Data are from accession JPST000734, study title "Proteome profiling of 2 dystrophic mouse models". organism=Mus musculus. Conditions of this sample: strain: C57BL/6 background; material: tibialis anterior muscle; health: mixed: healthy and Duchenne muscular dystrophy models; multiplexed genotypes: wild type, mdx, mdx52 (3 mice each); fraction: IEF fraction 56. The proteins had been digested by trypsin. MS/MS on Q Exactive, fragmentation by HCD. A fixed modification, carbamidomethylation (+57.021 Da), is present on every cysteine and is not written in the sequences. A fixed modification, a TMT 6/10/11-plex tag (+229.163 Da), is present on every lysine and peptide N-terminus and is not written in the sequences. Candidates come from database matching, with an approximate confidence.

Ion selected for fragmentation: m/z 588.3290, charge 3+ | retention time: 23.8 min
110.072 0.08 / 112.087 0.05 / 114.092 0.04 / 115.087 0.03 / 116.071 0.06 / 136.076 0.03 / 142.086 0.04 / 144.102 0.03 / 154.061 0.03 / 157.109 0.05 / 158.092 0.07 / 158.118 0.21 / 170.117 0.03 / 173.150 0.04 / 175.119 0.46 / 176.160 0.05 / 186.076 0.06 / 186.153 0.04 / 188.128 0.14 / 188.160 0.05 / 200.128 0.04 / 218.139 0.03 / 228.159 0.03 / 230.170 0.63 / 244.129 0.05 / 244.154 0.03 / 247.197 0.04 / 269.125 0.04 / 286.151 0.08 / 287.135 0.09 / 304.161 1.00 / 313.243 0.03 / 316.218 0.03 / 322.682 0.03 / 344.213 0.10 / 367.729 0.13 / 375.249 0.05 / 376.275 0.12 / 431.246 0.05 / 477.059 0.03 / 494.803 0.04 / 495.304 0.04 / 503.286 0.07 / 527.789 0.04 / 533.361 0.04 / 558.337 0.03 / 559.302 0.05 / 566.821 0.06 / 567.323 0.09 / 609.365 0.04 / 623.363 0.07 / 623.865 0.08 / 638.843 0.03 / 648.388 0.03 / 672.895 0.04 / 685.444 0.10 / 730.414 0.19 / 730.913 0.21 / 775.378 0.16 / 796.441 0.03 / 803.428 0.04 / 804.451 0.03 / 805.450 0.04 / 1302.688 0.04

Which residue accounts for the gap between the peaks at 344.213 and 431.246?
Measured gap 87.033 versus residue mass 87.032: a match to serine (S).

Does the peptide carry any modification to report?
Yes, report deamidation on N9.

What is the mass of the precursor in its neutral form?
Neutral mass = 3 × (m/z − 1.00728) = 1761.965 Da.

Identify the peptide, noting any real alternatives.
NSQTDKLVN(+0.98)ER (confidence 99%)

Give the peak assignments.
112.087: imm. R-NH3, 157.109: y1-H2O+, 158.092: y1-NH3+, 175.119: y1+, 230.170: cleaved tag, 286.151: y2-H2O+, 287.135: y2-NH3+, 304.161: y2+, 316.218: a1+, 344.213: b1+, 431.246: b2+, 494.803: y6++, 495.304: y6++ isotope, 559.302: b3+, 566.821: b6++, 623.363: b7++, 623.865: b7++ isotope, 672.895: b8++, 685.444: int DKLV, 730.414: b9++, 730.913: b9++ isotope, 775.378: b5+

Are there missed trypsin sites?
Yes, 1; the enzyme did not cut after K6.